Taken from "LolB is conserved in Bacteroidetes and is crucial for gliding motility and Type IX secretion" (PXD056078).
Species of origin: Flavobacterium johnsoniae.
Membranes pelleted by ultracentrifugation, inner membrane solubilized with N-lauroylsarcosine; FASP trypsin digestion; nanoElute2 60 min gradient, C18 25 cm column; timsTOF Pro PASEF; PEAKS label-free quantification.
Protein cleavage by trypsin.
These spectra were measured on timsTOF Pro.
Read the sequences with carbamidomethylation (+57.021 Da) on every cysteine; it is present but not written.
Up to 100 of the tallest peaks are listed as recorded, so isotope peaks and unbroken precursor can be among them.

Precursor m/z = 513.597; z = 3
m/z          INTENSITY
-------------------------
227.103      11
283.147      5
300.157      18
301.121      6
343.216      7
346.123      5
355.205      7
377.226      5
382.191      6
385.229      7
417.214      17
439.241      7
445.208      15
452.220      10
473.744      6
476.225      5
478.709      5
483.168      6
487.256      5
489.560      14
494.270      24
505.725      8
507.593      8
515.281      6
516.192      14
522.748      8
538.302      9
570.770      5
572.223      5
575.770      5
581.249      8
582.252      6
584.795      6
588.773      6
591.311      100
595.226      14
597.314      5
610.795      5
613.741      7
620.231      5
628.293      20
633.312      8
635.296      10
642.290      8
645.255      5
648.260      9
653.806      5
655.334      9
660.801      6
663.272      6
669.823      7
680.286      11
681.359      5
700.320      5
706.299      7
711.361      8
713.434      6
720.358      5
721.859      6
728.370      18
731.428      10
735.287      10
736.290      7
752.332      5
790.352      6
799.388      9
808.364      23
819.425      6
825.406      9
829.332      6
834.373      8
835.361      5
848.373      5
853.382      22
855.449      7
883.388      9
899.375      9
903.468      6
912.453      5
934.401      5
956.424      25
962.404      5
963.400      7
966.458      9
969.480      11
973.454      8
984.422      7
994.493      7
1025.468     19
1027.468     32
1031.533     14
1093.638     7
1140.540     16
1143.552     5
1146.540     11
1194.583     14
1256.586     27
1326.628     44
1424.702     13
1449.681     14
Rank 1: not identified
Observed mass: 1537.769 Da